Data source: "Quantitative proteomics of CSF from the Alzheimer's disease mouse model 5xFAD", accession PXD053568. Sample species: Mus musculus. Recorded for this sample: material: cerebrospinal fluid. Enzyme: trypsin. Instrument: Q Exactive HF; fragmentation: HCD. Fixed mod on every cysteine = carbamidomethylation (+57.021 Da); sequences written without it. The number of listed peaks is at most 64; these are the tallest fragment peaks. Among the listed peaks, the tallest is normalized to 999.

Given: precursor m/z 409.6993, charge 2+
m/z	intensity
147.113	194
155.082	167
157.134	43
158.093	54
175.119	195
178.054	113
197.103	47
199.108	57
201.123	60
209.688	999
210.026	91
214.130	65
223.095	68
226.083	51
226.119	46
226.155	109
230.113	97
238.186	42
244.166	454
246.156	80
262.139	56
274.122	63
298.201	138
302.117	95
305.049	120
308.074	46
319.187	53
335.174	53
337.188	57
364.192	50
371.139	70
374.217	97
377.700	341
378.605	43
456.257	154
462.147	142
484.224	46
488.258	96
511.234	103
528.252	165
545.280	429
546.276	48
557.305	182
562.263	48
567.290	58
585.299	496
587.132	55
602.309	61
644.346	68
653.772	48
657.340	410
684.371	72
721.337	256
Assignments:
147.113  y1 +K
244.166  y2 +P
721.337  y6
155.082  b2 +PG
302.117  b3 +M[Oxidation]
462.147  b4 +C
226.155  y2-H2O
657.340  y6-CH4SO
511.234  b5-CH4SO
274.122  a3
377.700  prec-CH4SO(2+)
Candidate peptides:
1) PGM[Oxidation]CLPK 99%
PTMs: oxidation on M3
Chemical formula: C34H59N9O10S2
Calculated mass: 817.3826 Da
Share of listed intensity explained: 32%
Bonds covered: 6 of 6
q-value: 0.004
Protein: Semaphorin-7A (Sema7a, Q9QUR8)
Location: 361-367
Organism: Mus musculus
Neutral mass: 817.384 Da